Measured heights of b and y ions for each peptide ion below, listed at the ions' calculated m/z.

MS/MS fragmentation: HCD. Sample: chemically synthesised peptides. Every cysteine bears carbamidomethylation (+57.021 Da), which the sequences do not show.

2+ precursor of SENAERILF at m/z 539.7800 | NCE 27
166.086 44 y1
217.082 55 b2
279.170 22 y2
331.125 13 b3
344.156 14 b6++
400.698 17 b7++
402.162 7 b4
431.743 5 y7++
457.241 7 b8++
496.264 1 y8++
548.355 11 y4
677.398 33 y5
687.306 23 b6
748.435 34 y6
800.390 59 b7
862.478 100 y7
913.474 40 b8

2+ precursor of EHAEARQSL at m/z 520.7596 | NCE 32
110.071 9 imm H
132.102 2 y1
219.134 2 y2
267.109 38 b2
338.146 9 b3
411.696 1 b7++
455.212 6 b8++
456.238 35 y8++
574.331 26 y5
694.327 1 b6
703.373 34 y6
774.410 100 y7

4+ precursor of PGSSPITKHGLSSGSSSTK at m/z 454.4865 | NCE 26
147.113 14 y1
155.081 11 b2
211.616 2 y4++
242.114 6 b3
248.160 11 y2
255.132 7 y5++
321.507 8 b10+++
327.159 18 y7++
329.146 46 b4
335.193 16 y3
359.201 10 b11+++
370.675 12 y8++
388.212 17 b12+++
417.223 11 b13+++
422.225 42 y4
426.198 77 b5
436.230 2 b14+++
453.246 9 b9++
465.241 6 b15+++
481.756 58 b10++
496.267 15 y15+++
509.257 43 y5
525.278 10 y16+++
538.298 38 b11++
539.282 20 b6
554.288 2 y17+++
566.278 100 y6
573.295 23 y18+++
581.814 25 b12++
588.304 12 y12++
625.330 10 b13++
638.828 97 y13++
640.330 2 b7
653.310 72 y7
653.841 10 b14++
695.370 8 y14++
740.342 74 y8
743.897 10 y15++
768.425 5 b8
910.448 9 y10
1047.506 8 y11

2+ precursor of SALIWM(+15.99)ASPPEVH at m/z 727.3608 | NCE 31
156.077 26 y1
159.076 11 b2
255.145 9 y2
272.160 73 b3
385.245 18 b4
442.203 1 y8++
481.241 12 y4
535.242 12 y9++
571.324 7 b5
578.293 100 y5
591.784 2 y10++
648.326 2 y11++
665.325 28 y6
718.359 11 b6
736.362 26 y7
789.396 2 b7
876.428 2 b8
883.398 25 y8
1069.477 30 y9
1182.561 5 y10

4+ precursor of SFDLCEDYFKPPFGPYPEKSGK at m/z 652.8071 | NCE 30
147.113 10 y1
204.134 4 y2
235.108 27 b2
291.166 5 y3
323.182 6 y6++
350.135 28 b3
435.228 5 y12+++
453.240 8 y8++
463.219 3 b4
481.751 7 y9++
555.285 3 y10++
603.811 6 y11++
645.357 35 y6
652.338 100 y12++
716.003 18 y18+++
789.919 14 y14++
792.040 3 y20+++
808.420 4 y7
871.451 11 y15++
905.473 7 y8
928.965 21 y16++
962.494 8 y9
993.486 27 y17++
1073.501 16 y18++
1109.563 4 y10
1206.615 7 y11
1303.668 21 y12

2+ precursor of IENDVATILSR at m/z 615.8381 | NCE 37
175.119 16 y1
243.134 42 b2
262.151 10 y2
357.177 4 b3
375.235 15 y3
472.204 11 b4
488.319 14 y4
589.367 36 y5
660.404 100 y6
759.472 49 y7
874.499 23 y8
988.542 68 y9
1117.585 22 y10